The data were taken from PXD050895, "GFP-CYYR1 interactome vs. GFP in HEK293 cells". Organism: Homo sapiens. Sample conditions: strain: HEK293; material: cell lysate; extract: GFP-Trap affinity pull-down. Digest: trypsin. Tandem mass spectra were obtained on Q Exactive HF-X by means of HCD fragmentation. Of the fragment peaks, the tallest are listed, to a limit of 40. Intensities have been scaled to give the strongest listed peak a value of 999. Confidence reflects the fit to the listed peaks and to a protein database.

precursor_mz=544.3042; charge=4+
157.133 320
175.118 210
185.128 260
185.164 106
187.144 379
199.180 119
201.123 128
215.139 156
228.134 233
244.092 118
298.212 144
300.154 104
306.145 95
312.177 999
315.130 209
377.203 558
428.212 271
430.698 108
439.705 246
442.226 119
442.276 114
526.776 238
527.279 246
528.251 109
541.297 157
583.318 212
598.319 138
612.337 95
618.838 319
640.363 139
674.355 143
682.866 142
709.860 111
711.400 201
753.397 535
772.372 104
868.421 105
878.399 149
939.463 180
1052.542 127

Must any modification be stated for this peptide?
No, none.

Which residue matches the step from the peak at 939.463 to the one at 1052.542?
The separation is 113.079, consistent with leucine or isoleucine (L/I) at residue mass 113.084.

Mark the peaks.
175.118 y1 +R
312.177 y2 +H
528.251 y4 +TD
753.397 y6 +PK
377.203 y6 2+
868.421 y7 +D
939.463 y8 +A
1052.542 y9 +I
526.776 y9 2+
583.318 y10 2+ +I
618.838 y11 2+ +A
682.866 y12 2+ +Q
228.134 b2 +IN
428.212 b4 +EA
541.297 b5 +I
640.363 b6 +V
711.400 b7 +A
674.355 y12-NH3 2+
157.133 int. AI-CO
185.128 int. AI
244.092 int. NE
298.212 int. AII
300.154 int. IAD
315.130 int. NEA
442.226 int. DPKT
527.279 y9 2+ 13C

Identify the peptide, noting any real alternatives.
INEAIVAVQAIIADPKTDHR [99%]

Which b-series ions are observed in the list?
b2, b4, b5, b6 and b7.

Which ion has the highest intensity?
The annotation at m/z 312.177 is y2, which stands for the last 2 residues (HR), charge 1+.